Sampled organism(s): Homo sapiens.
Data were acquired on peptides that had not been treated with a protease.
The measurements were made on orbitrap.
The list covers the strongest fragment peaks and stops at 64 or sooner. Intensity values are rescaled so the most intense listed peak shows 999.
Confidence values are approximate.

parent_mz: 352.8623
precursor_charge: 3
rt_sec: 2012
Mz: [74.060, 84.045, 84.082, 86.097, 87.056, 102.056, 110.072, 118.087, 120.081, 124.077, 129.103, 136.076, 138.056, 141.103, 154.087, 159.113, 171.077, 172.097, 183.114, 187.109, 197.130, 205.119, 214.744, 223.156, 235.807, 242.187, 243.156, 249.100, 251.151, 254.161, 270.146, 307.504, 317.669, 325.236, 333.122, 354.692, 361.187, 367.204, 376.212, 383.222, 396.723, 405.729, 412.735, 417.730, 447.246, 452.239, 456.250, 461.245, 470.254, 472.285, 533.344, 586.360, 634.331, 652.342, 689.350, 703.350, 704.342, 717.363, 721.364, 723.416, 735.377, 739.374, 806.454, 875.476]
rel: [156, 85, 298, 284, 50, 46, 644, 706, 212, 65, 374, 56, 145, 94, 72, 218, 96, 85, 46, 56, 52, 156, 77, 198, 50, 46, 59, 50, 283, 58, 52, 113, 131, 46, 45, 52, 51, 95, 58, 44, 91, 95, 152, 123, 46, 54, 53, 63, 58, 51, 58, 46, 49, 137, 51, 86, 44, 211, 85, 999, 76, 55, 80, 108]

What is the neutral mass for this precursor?
Taking the proton mass 1.00728 off the m/z and then multiplying by 3 gives 1055.565 Da.

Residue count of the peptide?
A total of 10 residues.

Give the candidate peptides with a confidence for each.
HLKEGSVTSV 0.99

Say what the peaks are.
118.09 = y1 +V; 205.12 = y2 +S; 251.15 = b2 +HL; 652.34 = b6; 376.21 = b7^2 +V; 470.25 = b9^2 +TS; 187.11 = y2-18; 634.33 = b6-18; 317.67 = b6-18^2; 367.20 = b7-18^2; 417.73 = b8-18^2; 461.25 = b9-18^2; 223.16 = a2; 74.06 = Imm-T; 84.05 = Imm-E-18; 84.08 = Imm-K-17; 86.10 = Imm-L/I; 102.06 = Imm-E; 110.07 = Imm-H

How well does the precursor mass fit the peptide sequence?
From the calculated m/z, 352.8610, an error of +3.7 ppm follows.

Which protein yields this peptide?
Aminoacylase-1 (ACY1, Q03154), residues 242 to 251.

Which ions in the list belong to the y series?
y1 and y2.